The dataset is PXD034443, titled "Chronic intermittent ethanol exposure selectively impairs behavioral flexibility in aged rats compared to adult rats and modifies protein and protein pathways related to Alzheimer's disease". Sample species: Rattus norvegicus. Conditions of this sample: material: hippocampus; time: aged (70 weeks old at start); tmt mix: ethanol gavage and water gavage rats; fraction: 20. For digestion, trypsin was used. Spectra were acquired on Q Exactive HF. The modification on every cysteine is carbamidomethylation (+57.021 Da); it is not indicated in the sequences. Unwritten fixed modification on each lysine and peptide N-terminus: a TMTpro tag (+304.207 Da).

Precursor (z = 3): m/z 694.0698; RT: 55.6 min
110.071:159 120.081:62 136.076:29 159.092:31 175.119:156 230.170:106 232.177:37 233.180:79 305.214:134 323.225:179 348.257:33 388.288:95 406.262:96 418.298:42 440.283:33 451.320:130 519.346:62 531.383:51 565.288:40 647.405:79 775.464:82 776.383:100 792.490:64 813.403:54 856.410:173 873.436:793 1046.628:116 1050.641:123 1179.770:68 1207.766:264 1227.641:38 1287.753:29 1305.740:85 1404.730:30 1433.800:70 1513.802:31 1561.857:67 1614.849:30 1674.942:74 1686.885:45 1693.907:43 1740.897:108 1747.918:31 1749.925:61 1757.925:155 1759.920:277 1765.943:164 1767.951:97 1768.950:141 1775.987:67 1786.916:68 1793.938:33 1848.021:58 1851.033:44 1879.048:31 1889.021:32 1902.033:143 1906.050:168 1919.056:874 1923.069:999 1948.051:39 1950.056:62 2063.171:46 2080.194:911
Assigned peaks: {"F immonium": 120.081, "W immonium": 159.092, "y1": 175.119, "cleaved tag": 305.214, "b1": 406.262, "b2": 519.346, "y4": 565.288, "b3": 647.405, "b4": 775.464, "y6": 776.383, "y7-NH3": 856.410, "y7": 873.436, "a5": 1179.770, "b5": 1207.766, "y8": 1305.740, "y9": 1433.800, "y10": 1561.857, "y11": 1674.942, "precursor": 2080.194}
Assignment: TLQQKPPNGWFR
Reliability: 99%
Runners-up: n/a
Modified residues: only the fixed ones
Molecular formula: C84[13C]14H152N22[15N]4O23
Mass error: +0.0 ppm
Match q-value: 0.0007
Species: Rattus norvegicus
Precursor neutral mass: 2079.188 Da
Cleavage: one end was not made by the enzyme